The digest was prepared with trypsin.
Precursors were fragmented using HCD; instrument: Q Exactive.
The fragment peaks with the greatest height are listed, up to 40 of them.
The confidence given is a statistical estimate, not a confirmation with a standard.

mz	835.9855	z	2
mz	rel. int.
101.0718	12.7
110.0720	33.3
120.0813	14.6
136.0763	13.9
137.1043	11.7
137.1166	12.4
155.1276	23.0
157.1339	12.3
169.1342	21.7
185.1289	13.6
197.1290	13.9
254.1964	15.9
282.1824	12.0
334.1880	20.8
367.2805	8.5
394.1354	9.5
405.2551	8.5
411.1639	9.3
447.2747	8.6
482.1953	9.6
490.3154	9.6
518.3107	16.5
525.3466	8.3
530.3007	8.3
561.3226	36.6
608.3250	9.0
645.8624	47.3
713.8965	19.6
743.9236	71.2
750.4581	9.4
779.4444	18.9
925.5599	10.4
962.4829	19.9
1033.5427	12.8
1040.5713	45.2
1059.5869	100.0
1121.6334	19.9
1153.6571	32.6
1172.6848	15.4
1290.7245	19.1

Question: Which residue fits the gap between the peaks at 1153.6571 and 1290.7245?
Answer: The gap amounts to 137.0674; the matching residue is histidine (H) at residue mass 137.0589.

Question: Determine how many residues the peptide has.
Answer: It has 16 residues.

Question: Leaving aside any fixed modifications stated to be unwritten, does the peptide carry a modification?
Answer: Yes (a heavy SILAC label on K16).

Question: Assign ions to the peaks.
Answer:
ion	m/z
y1+ +K(+8.01)	155.1276
y2+ +V	254.1964
y3+ +L	367.2805
y5+ +SA	525.3466
y10+	1040.5713
y11+ +I	1153.6571
y12+ +H	1290.7245
y12++	645.8624
y14++ +PV	743.9236
y15++ +A	779.4444
b2+ +IA	185.1289
b3+ +P	282.1824
b5+ +VH	518.3107
b10+	1033.5427
y1-H2O+	137.1166
b12-H2O++	608.3250
a2+	157.1339
a5+	490.3154
int(PV-CO)	169.1342
int(PV)	197.1290
int(PVH)	334.1880
int(PVHI)	447.2747
imm. H	110.0720

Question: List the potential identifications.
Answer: IAPVHIDSEAISALVK(+8.01) (confidence 99%)